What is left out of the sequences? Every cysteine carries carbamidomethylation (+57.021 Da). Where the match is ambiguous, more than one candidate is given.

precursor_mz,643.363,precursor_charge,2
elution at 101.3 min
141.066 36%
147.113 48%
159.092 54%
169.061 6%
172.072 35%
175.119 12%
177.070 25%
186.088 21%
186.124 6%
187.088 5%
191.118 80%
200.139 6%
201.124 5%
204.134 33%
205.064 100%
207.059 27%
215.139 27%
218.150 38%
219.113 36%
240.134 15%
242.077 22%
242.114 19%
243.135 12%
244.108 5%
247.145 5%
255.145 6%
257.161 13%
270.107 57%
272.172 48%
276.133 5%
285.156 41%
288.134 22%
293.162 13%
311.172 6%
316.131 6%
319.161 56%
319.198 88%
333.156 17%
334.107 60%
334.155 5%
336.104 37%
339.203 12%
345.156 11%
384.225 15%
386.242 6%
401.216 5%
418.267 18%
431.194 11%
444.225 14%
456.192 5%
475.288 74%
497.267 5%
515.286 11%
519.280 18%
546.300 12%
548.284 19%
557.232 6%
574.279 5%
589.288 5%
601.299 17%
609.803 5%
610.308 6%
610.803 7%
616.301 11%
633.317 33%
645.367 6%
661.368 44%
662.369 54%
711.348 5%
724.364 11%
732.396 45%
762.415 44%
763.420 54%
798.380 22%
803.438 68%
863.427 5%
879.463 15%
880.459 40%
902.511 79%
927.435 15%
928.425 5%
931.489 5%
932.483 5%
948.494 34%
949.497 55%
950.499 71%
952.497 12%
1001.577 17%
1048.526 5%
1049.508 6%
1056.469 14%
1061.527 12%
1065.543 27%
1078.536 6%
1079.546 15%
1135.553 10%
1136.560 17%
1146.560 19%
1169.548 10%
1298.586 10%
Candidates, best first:
- GNLVVASVLSGNR [0.90]
Formula: C54H96N18O18
Matched intensity: 15%
Cleavages seen: 8 of 12
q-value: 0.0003
Assignments: b2 at 172.072, y1 at 175.119, a3 at 257.161, b3 at 285.156, b4 at 384.225, y5 at 546.300, y6 at 645.367, y7 at 732.396, y8 at 803.438, y9 at 902.511, y10 at 1001.577

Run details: Conditions of this sample: organism: Bdellovibrio bacteriovorus; material: cells; extract: whole cell extract; method: Q Exactive, HCD, 120 min gradient. Cleaved with trypsin. Tandem mass spectra were obtained by HCD.